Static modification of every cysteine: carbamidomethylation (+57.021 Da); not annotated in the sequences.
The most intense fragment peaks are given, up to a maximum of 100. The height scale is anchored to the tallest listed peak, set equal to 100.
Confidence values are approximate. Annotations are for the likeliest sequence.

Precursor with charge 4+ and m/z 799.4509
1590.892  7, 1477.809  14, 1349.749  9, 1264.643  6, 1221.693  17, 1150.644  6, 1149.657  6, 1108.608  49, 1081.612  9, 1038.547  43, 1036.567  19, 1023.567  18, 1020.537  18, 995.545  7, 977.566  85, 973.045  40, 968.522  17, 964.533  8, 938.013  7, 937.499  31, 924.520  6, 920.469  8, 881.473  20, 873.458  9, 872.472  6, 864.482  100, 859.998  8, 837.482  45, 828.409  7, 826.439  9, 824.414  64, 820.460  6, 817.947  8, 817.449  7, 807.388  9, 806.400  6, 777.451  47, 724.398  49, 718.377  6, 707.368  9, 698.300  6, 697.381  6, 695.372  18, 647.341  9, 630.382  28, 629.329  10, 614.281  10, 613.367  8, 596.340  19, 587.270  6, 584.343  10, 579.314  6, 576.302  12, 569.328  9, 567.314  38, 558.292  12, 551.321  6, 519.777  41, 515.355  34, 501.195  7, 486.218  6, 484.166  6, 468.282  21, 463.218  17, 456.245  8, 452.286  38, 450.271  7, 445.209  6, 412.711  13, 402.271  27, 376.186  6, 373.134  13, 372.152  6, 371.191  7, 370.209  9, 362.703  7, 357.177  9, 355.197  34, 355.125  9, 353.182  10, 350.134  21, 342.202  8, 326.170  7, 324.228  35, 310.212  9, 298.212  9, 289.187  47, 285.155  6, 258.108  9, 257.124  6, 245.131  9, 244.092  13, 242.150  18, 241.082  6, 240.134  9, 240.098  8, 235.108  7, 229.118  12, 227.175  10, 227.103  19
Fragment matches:
289.187  y3 +AAK
402.271  y4 +L
515.355  y5 +L
630.382  y6 +D
777.451  y7 +F
864.482  y8 +S
977.566  y9 +L
1108.608  y10 +M
1221.693  y11 +L
1349.749  y12 +Q
1477.809  y13 +Q
1590.892  y14 +I
859.998  y15^2 +K
924.520  y16^2 +E
973.045  y17^2 +P
1023.567  y18^2 +T
310.212  b3 +LVP
1036.567  b9
1149.657  b10 +L
964.533  y17-NH3^2
298.212  int LLA
324.228  int PLL
342.202  int DLL
350.134  int SFD
353.182  int QEL-H2O
355.125  int DQE-H2O
355.197  int PEK
357.177  int LQD
370.209  int IQQ
371.191  int QEL
372.152  int QDQ
373.134  int DQE
376.186  int FDL
452.286  int PLLQ
456.245  int TPEK
463.218  int LSFD
468.282  int PEKI
486.218  int DQEL
501.195  int QDQE
567.314  int PLLQD
596.340  int PEKIQ
695.372  int PLLQDQ
724.398  int PEKIQQ
Candidates: {"LVPLLQDQELTPEKIQQLMLSFDLLAAK": 0.99}
Monoisotopic mass: 3193.7672 Da
Mass error: +2.3 ppm
Intensity explained: 58%
Cleavages seen: 18 of 27
Organism: Aliivibrio salmonicida
Measured neutral mass: 3193.774 Da
Residues whose order the peaks leave open: L1-P3, L4-E9, A26-K28

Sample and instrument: Source organism: Aliivibrio salmonicida LFI1238. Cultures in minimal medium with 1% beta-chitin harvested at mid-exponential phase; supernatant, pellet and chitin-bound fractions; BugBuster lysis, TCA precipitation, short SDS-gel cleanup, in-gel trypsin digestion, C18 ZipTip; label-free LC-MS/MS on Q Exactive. Proteins were cut into peptides with trypsin. These are HCD spectra acquired on Q Exactive.